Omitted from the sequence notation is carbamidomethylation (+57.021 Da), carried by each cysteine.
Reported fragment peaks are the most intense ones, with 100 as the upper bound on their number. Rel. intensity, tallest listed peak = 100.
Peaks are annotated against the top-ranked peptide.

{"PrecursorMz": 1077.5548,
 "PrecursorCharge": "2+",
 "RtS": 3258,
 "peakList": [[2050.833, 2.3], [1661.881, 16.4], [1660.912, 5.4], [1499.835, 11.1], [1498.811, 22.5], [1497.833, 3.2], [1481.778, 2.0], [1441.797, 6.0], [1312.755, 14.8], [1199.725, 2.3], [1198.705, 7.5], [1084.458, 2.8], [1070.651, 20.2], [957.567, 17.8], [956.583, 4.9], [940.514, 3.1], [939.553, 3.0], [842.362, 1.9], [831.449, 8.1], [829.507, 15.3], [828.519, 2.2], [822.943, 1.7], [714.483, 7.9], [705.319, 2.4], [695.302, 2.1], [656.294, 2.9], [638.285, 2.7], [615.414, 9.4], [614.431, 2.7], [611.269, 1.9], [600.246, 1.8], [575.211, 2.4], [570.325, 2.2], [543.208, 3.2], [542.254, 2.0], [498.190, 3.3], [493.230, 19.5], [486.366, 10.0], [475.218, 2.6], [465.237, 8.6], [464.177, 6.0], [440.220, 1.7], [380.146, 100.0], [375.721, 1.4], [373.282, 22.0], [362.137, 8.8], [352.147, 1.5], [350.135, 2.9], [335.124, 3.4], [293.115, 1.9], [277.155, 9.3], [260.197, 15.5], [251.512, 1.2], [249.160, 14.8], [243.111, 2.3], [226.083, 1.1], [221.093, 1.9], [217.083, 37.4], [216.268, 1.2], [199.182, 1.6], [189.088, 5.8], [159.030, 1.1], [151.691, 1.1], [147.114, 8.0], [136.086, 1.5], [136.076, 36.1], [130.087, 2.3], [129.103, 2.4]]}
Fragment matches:
y1: 147.11
y2: 260.20
y3: 373.28
y4: 486.37
y5: 615.41
y6: 714.48
y7: 829.51
y8: 957.57
y9: 1070.65
y10: 1198.71
y11: 1312.76
y12: 1441.80
y13: 1498.81
y14: 1661.88
y14++: 831.45
b2: 217.08
b3: 380.15
b4: 493.23
b5: 656.29
b7: 842.36
b9: 1084.46
y1-H2O: 129.10
y1-NH3: 130.09
y8-H2O: 939.55
y13-NH3: 1481.78
b3-H2O: 362.14
b4-H2O: 475.22
b5-H2O: 638.29
b6-H2O: 695.30
a2: 189.09
a3: 352.15
a4: 465.24
int. YG: 221.09
int. NQ: 243.11
int. YI-CO: 249.16
int. YI: 277.16
int. EY: 293.12
int. YGE: 350.14
int. YIY: 440.22
int. YGEN: 464.18
imm(Y): 136.08
First choice: SEYIYGENQLQDVQ[+0.9840]ILLK (confidence 0.98)
PTMs: deamidation on Q14; Formula: C97H152N22O33; Matched intensity: 87%; Taxon: Homo sapiens; Stretches of unproven order: S1-E2

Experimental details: The material is from Homo sapiens. Proteolysis: trypsin. Fragmentation by HCD.